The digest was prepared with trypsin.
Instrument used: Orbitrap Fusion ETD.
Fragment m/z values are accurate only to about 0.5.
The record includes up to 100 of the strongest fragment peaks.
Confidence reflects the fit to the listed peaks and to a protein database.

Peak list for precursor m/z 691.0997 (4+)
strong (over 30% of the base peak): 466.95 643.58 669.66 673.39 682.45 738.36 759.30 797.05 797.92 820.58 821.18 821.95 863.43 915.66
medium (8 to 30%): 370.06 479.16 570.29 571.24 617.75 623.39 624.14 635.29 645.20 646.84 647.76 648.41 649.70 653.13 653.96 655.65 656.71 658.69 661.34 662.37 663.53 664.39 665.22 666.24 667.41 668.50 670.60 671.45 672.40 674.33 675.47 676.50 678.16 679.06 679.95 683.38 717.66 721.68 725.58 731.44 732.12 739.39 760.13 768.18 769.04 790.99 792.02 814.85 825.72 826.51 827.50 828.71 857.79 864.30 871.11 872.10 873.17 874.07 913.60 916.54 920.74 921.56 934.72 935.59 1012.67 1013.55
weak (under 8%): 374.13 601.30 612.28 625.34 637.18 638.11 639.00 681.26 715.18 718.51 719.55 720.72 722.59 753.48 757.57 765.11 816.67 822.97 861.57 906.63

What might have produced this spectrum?
SSQALNEEESERKLLDGHPAPASPAK, near certain

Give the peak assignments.
y(6) = 570.29; y(8) = 738.36; y(10)++ = 466.95; y(21)+++ = 759.30; y(22)+++ = 797.05; y(23)+++ = 820.58; y(24)+++ = 863.43; b(4) = 374.13; b(6) = 601.30; b(16)++ = 915.66; b(18)++ = 1012.67; b(16)-H2O++ = 906.63; y(6) M+1 = 571.24; y(8) M+1 = 739.39

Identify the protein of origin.
Transmembrane protein 176B (Tmem176b, Q9R1Q6), residues 231 to 256.